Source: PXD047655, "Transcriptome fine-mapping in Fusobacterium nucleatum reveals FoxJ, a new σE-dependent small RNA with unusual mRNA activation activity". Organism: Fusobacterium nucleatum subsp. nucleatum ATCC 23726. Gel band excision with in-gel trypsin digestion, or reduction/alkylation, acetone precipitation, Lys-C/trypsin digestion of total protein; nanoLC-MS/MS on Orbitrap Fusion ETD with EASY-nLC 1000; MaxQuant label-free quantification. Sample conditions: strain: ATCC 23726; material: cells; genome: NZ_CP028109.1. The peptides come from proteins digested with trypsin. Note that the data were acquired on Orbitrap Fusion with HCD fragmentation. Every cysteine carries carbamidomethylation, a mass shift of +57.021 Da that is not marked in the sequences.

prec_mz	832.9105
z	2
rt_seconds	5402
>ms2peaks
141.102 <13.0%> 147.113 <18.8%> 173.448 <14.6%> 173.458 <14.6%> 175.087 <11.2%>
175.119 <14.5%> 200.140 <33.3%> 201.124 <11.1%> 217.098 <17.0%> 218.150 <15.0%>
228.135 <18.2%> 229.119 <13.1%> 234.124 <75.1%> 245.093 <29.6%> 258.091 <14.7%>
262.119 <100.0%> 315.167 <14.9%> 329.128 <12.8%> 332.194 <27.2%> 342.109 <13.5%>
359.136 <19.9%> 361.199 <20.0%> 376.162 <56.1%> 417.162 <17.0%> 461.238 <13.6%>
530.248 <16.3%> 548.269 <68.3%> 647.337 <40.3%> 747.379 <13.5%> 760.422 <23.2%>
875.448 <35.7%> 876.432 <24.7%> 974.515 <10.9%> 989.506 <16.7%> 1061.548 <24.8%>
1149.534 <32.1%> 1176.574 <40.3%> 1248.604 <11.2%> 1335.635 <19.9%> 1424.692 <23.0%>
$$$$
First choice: NFNIDSVDIVSENAK 99%
Modifications: none; Formula: C71H113N19O27; Precursor error: +0.7 ppm; Protein match: Autotransporter beta-domain protein (HMPREF0397_0488, D5RBA3); Residues: 636-650; Order not shown by the fragments: N1-F2
Matched peaks: y1 = 147.113, y2-H2O = 200.140, y2-NH3 = 201.124, y2 = 218.150, int NI = 228.135, int ID = 229.119, a2 = 234.124, b2-NH3 = 245.093, b2 = 262.119, y3-NH3 = 315.167, y3 = 332.194, b3-NH3 = 359.136, b3 = 376.162, int DSVD = 417.162, y4 = 461.238, y5 = 548.269, y6 = 647.337, y7 = 760.422, y8 = 875.448, y9 = 974.515, y10 = 1061.548, y11 = 1176.574